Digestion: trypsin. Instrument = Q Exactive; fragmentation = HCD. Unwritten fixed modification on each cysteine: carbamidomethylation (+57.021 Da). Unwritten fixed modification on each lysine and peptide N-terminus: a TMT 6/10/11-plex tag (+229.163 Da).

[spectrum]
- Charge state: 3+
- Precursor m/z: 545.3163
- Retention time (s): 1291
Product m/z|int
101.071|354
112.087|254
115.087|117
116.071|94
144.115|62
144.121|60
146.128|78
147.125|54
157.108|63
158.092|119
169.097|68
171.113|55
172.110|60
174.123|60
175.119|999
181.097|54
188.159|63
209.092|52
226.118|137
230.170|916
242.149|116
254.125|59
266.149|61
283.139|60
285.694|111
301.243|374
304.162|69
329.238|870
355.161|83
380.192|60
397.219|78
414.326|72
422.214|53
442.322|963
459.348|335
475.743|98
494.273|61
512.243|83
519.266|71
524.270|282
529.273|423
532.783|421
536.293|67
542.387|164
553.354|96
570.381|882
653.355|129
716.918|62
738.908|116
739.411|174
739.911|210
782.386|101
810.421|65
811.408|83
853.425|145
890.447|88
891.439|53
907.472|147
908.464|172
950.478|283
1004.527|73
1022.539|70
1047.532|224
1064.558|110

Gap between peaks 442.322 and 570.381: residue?
Gap: 128.059 | Match: glutamine (Q) | Residue mass: 128.059

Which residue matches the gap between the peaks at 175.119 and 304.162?
The peaks are 129.043 apart, matching glutamate (E) with residue mass 129.043.

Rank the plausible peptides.
VLQPPANRPQER 99%

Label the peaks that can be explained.
175.119 y1
304.162 y2
529.273 y4
1064.558 y9
532.783 y9++
653.355 y11++
329.238 b1
442.322 b2
570.381 b3
157.108 y1-H2O
158.092 y1-NH3
512.243 y4-NH3
782.386 y6-NH3
853.425 y7-NH3
950.478 y8-NH3
475.743 y8-NH3++
1047.532 y9-NH3
524.270 y9-NH3++
553.354 b3-NH3
301.243 a1
414.326 a2
542.387 a3
169.097 internal PA
226.118 internal QP
242.149 internal LQ
266.149 internal PPA
283.139 internal PAN
355.161 internal PQE
380.192 internal PPAN
536.293 internal PPANR
101.071 Q immonium
112.087 R-NH3 immonium
230.170 whole tag

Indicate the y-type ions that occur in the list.
y1, y2, y4, y9 and y11.

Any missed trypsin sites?
Zero.

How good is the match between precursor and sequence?
Calculated m/z 545.3160 implies an error of +0.5 ppm.

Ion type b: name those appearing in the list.
b1, b2 and b3.